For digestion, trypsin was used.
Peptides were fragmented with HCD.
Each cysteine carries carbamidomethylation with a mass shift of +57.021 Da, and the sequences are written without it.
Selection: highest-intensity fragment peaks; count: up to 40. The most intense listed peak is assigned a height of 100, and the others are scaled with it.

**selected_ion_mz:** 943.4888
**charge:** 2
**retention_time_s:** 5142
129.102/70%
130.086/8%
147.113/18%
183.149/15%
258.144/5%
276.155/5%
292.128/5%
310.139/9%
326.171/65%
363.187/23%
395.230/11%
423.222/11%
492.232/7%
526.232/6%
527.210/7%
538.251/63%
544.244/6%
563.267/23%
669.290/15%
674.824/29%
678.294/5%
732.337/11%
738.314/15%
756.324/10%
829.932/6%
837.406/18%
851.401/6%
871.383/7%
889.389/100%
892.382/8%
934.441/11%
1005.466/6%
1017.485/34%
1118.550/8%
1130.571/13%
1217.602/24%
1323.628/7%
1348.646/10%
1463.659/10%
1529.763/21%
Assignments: y1-H2O = 129.102 | y13 = 1529.763 | y1 = 147.113 | y9 = 1118.550 | y7 = 892.382 | y1-NH3 = 130.086 | y8 = 1005.466
Putative peptide: DLKPSNILINENCDLK (prob. 0.90)
Elemental formula: C80H136N22O28S; Precursor mass error: +0.8 ppm; Explained intensity: 19%; Bond coverage: 5 of 15; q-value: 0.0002; Protein: Mitogen-activated protein kinase HOG1 (HOG1, Q92207); Position in protein: 144-159; Measured neutral mass: 1884.963 Da; Order not shown by the fragments: D1-K3, P4-I7, N10-L15